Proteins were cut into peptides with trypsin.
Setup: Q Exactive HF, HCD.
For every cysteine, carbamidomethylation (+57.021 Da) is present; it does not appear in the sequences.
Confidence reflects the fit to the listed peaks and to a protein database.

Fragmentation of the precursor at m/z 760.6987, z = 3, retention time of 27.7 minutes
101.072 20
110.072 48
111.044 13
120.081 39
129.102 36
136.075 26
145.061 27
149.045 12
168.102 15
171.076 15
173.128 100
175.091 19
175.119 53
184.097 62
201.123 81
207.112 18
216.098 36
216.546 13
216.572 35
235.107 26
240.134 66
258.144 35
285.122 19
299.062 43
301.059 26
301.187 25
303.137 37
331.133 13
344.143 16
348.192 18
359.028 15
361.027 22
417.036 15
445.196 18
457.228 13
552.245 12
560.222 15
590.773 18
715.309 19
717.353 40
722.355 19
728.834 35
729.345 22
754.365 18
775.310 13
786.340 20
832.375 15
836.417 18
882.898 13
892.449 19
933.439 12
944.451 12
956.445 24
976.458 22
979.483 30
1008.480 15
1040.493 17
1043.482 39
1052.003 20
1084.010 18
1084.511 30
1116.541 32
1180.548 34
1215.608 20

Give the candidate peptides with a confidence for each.
ISGASEK[Succinyl]DIVHSGLAYTM[Oxidation]ER
Assignment confidence: 99%

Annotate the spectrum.
173.128 a2; 201.123 b2; 240.134 b3-18; 175.119 y1; 110.072 immonium H; 1043.482 y9; 216.098 int. SGA; 258.144 b3; 1180.548 y10; 1116.541 y10-64; 979.483 y9-64; 1084.511 y19(2+) 13C; 136.075 immonium Y; 956.445 y8; 976.458 y16(2+); 786.340 y6; 1052.003 y19-64(2+); 1215.608 y11-64; 892.449 y8-64; 715.309 y5; 348.192 int. LAY; 445.196 int. SEK[Succinyl]; 590.773 y10(2+); 1084.010 y19(2+); 754.365 y13(2+); 1040.493 y18(2+); 560.222 int. SEK[Succinyl]D; 457.228 int. K[Succinyl]DI; 552.245 y4

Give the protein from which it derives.
Glutamate dehydrogenase 1, mitochondrial (Glud1, P26443), residues 497 to 516.